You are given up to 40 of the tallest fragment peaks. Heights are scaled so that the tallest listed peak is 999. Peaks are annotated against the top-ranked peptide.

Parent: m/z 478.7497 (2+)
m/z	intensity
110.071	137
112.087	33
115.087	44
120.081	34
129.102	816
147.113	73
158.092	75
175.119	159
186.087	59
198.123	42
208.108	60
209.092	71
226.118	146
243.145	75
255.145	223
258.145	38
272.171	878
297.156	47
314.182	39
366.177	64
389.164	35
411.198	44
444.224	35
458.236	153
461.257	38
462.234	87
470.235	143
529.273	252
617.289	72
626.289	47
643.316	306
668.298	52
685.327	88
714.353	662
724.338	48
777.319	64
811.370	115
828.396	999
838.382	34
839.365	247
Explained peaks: y1 (175.12); y2 (272.17); y4 (458.24); y5 (529.27); y6 (643.32); y7 (714.35); y8 (828.40); b2 (243.15); b3 (314.18); b7 (685.33); y1-NH3 (158.09); y2-NH3 (255.15); y6-NH3 (626.29); y8-NH3 (811.37); b2-NH3 (226.12); b3-NH3 (297.16); b4-NH3 (411.20); b7-NH3 (668.30); precursor-NH3^2 (470.24); internal-NA (186.09); imm R-NH3 (112.09)
ID: KNANAGEPR (prob. 99%)
Mods: none
Calculated mass: 955.4835 Da
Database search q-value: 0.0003
Protein: Sodium/potassium-transporting ATPase subunit alpha-1 (ATP1A1, Q08DA1)
Residues: 492-500
Protein's organism: Bos taurus
Cleavage: one end was not made by the enzyme
Residues the ladder does not order: G6-E7

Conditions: The material is from Bos taurus. Sample details: material: rod outer segment membranes. The protease used was trypsin. The peptide ions were fragmented by HCD; the mass spectrometer was Orbitrap Exploris 480.